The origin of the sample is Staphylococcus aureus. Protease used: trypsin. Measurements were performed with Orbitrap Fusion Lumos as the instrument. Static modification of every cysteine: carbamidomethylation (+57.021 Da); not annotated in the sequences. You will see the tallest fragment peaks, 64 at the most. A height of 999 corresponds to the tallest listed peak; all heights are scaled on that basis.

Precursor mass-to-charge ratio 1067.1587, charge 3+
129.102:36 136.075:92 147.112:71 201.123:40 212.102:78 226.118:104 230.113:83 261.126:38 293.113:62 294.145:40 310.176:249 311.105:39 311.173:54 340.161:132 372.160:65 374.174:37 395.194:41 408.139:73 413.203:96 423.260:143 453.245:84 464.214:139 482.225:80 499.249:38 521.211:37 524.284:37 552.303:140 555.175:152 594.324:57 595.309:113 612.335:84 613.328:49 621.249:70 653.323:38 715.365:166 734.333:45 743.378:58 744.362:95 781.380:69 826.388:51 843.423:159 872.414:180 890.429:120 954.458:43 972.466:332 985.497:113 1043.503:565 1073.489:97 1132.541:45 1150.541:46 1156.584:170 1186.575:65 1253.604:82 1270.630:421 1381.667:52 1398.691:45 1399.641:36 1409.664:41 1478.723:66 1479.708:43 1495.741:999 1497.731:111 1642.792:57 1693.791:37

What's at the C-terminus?
Lysine (K)

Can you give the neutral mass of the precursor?
3198.454 Da [(m/z − 1.00728) × 3].

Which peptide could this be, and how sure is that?
* QTVTSLMEIM[Oxidation]YEDM[Oxidation]PQNLAEQYEIYK | almost certain, 99%

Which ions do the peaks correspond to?
- y1 +K, 147.112
- y2 +Y, 310.176
- y3 +I, 423.260
- y4 +E, 552.303
- y5 +Y, 715.365
- y6 +Q, 843.423
- y7 +E, 972.466
- y8 +A, 1043.503
- y9 +L, 1156.584
- y10 +N, 1270.630
- y11 +Q, 1398.691
- y12 +P, 1495.741
- b2 +QT, 230.113
- b8, 890.429
- b10 +IM[Oxidation], 1150.541
- y1-H2O, 129.102
- y7-H2O, 954.458
- y10-NH3, 1253.604
- y11-NH3, 1381.667
- y12-NH3, 1478.723
- b2-H2O, 212.102
- b3-H2O, 311.173
- b4-NH3, 413.203
- b5-H2O, 499.249
- b6-H2O, 612.335
- b7-H2O, 743.378
- b7-NH3, 744.362
- b8-H2O, 872.414
- b9-H2O, 985.497
- b10-H2O, 1132.541
- internal-TV, 201.123
- internal-PQ, 226.118
- internal-IM[Oxidation], 261.126
- internal-YE, 293.113
- internal-M[Oxidation]Y, 311.105
- internal-PQN, 340.161
- internal-LME, 374.174
- internal-YED, 408.139
- internal-PQNL, 453.245
- internal-MEIM[Oxidation], 521.211
- internal-PQNLA, 524.284
- internal-M[Oxidation]YED, 555.175
- internal-PQNLAE, 653.323
- imm(Y), 136.075